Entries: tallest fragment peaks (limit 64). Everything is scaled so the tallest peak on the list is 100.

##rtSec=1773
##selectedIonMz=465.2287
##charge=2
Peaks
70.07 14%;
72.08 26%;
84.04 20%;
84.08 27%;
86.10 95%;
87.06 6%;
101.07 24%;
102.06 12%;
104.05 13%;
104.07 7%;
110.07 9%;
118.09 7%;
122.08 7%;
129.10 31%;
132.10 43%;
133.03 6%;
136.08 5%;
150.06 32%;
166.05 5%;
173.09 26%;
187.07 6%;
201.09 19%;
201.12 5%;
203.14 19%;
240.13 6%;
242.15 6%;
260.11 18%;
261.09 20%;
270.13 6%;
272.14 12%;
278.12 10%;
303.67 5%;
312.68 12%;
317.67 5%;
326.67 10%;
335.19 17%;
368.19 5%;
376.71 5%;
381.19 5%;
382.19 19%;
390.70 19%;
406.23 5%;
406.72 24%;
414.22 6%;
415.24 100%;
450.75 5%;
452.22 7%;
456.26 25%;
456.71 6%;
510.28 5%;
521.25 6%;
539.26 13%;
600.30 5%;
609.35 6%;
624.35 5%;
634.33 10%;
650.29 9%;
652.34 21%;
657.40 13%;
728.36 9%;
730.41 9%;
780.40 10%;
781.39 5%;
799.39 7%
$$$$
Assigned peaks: {"L/I immonium": 86.10, "y1": 150.06, "K-NH3 immonium": 84.08, "Q immonium": 101.07, "b6": 652.34, "Q-NH3 immonium": 84.04, "y2-NH3": 261.09, "b7-NH3++": 382.19, "b7++": 390.70, "y2-H2O": 260.11, "M immonium": 104.05, "b5": 539.26, "b7": 780.40, "b6++": 326.67, "y2": 278.12, "b6-H2O": 634.33, "H immonium": 110.07, "b4": 452.22, "b5++": 270.13, "b5-H2O": 521.25, "precursor-NH3++": 456.71, "b3": 381.19, "a6": 624.35, "b6-H2O++": 317.67}
Interpretation: KDHASIQM
Est. probability: 99%
Modified residues: none | Molecular formula: C38H64N12O13S | Theoretical neutral mass: 928.4437 Da | Intensity explained: 43% | From protein: Small ribosomal subunit protein eS21 (RPS21, P63220) | Protein's organism: Homo sapiens | Measured neutral mass: 928.443 Da | Order not fixed by the main ion series: K1-H3

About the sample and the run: organism=Homo sapiens. No protease digestion was performed before the peptides were measured. MS instrument: Q Exactive | fragmentation: HCD.